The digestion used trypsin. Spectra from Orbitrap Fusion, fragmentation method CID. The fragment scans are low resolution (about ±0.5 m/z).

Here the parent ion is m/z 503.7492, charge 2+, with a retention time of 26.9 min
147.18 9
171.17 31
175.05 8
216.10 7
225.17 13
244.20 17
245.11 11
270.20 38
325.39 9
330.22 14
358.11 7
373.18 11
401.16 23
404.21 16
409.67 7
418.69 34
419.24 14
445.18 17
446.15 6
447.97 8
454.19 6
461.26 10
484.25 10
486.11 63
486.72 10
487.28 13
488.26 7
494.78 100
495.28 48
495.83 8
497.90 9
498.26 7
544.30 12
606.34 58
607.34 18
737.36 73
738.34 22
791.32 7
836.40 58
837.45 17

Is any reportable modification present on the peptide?
No modifications to list.

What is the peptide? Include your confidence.
VAVMTTNDR
Assignment confidence: 99%
Other candidates: n/a

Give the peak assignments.
| m/z | ion |
|---|---|
| 171.17 | b2 |
| 175.05 | y1 |
| 244.20 | y4-H2O++ |
| 270.20 | b3 |
| 401.16 | b4 |
| 404.21 | y3 |
| 409.67 | y7-H2O++ |
| 418.69 | y7++ |
| 445.18 | y8-H2O++ |
| 454.19 | y8++ |
| 484.25 | b5-H2O |
| 494.78 | prec-H2O++ |
| 606.34 | y5 |
| 607.34 | y5 13C |
| 737.36 | y6 |
| 738.34 | y6 13C |
| 836.40 | y7 |
| 837.45 | y7 13C |

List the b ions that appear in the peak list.
b2, b3 and b4.

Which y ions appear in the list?
y1, y3, y5, y6, y7 and y8.

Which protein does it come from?
Redoxin domain-containing protein (AB1Y20_017343, A0AB34JK80), residues 164 to 172.